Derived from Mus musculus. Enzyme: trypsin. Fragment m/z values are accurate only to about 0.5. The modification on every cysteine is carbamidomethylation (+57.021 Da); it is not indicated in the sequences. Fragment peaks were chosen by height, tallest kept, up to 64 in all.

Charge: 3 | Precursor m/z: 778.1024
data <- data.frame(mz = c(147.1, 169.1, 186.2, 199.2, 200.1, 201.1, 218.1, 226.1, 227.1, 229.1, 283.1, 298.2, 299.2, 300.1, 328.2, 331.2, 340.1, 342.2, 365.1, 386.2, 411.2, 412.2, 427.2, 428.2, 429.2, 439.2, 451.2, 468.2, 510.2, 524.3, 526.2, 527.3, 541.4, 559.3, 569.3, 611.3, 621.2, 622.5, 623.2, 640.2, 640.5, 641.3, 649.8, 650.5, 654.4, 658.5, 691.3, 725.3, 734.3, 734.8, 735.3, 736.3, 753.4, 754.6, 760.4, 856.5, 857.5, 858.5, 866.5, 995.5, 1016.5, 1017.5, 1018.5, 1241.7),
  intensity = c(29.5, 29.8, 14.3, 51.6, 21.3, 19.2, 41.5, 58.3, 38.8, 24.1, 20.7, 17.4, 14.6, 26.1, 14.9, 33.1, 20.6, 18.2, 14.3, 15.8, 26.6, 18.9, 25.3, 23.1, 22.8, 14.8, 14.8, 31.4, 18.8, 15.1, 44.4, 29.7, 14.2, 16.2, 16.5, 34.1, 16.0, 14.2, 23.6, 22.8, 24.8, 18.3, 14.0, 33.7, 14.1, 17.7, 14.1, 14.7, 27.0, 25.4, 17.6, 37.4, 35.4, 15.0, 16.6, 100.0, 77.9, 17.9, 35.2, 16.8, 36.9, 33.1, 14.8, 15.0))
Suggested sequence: LIANLEVIPAGPQCPTVEVIAK [high]
Precursor mass error: -0.8 ppm
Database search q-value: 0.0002
Neutral mass: 2331.285 Da
Order taken from the database: L1-A3, N4-E6, P9-G11, P12-Q13, P15-T16, E18-V19
Ions assigned: 147.1 = y1 | 199.2 = a2 | 218.1 = y2 | 298.2 = b3 | 331.2 = y3 | 559.3 = y5 | 621.2 = y11++ | 649.8 = y12++ or b13-H2O++ | 654.4 = b6 | 658.5 = y6 | 734.3 = y14++ | 736.3 = b7-NH3 | 753.4 = b7 | 856.5 = y8 | 866.5 = b8 | 1016.5 = y9 | 1241.7 = y11